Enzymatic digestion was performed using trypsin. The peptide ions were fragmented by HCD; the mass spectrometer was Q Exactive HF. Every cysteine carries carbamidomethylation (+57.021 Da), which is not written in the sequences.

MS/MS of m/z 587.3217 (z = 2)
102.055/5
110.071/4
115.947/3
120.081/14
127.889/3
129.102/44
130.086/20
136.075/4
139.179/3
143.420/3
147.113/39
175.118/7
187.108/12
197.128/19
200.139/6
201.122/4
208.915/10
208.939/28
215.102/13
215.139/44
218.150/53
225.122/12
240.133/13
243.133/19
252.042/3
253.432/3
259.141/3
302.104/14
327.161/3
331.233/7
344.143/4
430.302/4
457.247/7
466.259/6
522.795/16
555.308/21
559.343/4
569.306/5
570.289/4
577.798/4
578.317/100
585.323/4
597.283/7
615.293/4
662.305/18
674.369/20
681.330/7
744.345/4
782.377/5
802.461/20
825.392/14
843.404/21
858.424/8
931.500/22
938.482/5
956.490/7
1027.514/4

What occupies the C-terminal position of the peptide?
K (lysine).

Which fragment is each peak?
y1 +K 147.113 | y2 +A 218.150 | y3 +I 331.233 | y4 +V 430.302 | y5 +E 559.343 | y6 +D 674.369 | y7 +K 802.461 | y8 +E 931.500 | y8++ 466.259 | y9++ +L 522.795 | b2 +EL 243.133 | b5 +EKD 615.293 | b6 +E 744.345 | b7 +V 843.404 | b8 +I 956.490 | b9 +A 1027.514 | y1-H2O 129.102 | y1-NH3 130.086 | y2-H2O 200.139 | y2-NH3 201.122 | y8-H2O++ 457.247 | b2-H2O 225.122 | b5-H2O 597.283 | b7-H2O 825.392 | b8-H2O 938.482 | a1 102.055 | a2 215.139 | precursor-H2O++ 578.317 | int. DEV 344.143

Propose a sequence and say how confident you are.
ELEKDEVIAK
P(correct): 99%